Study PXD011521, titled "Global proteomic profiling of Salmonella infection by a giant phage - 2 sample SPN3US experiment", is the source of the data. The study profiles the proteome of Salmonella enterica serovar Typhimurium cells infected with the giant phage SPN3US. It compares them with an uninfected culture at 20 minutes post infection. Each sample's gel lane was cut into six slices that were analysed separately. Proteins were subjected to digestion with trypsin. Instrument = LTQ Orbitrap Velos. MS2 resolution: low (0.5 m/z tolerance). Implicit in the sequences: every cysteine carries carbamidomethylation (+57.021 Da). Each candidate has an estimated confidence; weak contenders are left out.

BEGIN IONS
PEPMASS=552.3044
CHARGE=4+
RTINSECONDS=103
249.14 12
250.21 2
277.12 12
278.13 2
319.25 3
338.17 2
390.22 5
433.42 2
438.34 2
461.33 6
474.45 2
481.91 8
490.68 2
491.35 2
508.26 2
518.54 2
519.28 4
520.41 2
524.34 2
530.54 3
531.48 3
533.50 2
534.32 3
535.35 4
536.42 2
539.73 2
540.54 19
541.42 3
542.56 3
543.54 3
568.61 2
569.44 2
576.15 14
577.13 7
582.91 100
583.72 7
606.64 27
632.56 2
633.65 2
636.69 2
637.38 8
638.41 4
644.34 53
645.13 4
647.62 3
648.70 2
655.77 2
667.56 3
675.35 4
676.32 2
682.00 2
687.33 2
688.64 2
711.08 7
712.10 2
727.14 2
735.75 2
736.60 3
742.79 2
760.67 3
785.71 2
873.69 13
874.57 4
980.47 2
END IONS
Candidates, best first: {"YLLAPEVSALLHYVPDLHR": 0.99}
Modified residues: none
Calculated monoisotopic mass: 2205.1946 Da
Precursor error: -2.8 ppm
Share of listed intensity explained: 66%
Bonds covered: 7 of 18
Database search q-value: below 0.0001
Observed mass: 2205.188 Da
Residues whose order the peaks leave open: Y1-L2, P5-E6, A9-V14, P15-R19
Peak assignments:
* 249.14 = a2
* 277.12 = b2
* 390.22 = b3
* 461.33 = b4
* 540.54 = y4 or b5-H2O
* 582.91 = y15+++
* 606.64 = y16+++
* 637.38 = y5
* 638.41 = y5 isotope
* 644.34 = y17+++
* 667.56 = y11++
* 687.33 = b6
* 711.08 = y12++
* 760.67 = y13++
* 873.69 = y15++ or b8